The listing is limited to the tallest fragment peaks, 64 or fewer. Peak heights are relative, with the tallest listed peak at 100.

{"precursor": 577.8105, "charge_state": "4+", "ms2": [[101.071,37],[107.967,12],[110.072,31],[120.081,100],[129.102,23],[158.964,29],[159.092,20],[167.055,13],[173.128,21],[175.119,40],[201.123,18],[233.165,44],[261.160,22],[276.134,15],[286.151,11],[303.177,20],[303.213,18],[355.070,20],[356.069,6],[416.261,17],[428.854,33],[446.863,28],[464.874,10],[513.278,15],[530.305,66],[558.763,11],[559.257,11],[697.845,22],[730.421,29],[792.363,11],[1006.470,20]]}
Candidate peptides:
1. LFQPTHTIHGFDLASINIQR (highly likely)
Mods: none
Elemental formula: C105H162N30O29
Calculated mass: 2307.2124 Da
Mass error: +0.2 ppm
Matched intensity: 66%
Bond coverage: 7 of 19
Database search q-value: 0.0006
Taxon: Rattus norvegicus
Precursor neutral mass: 2307.213 Da
Order not shown by the fragments: L1-F2, Q3-D12, L13-A14, S15-I16
Labelled peaks: immonium Q (101.071), immonium H (110.072), immonium F (120.081), int. SI-CO (173.128), y1 (175.119), int. SI (201.123), a2 (233.165), b2 (261.160), int. FQ (276.134), y2-NH3 (286.151), y2 (303.177), y3 (416.261), y4-NH3 (513.278), y4 (530.305), b12²⁺ (697.845), y6 (730.421)

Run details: Material from Rattus norvegicus was analysed. Experimental condition: method: nanoLC-MS/MS, data-dependent acquisition, label-free. Digestion of the proteins employed trypsin.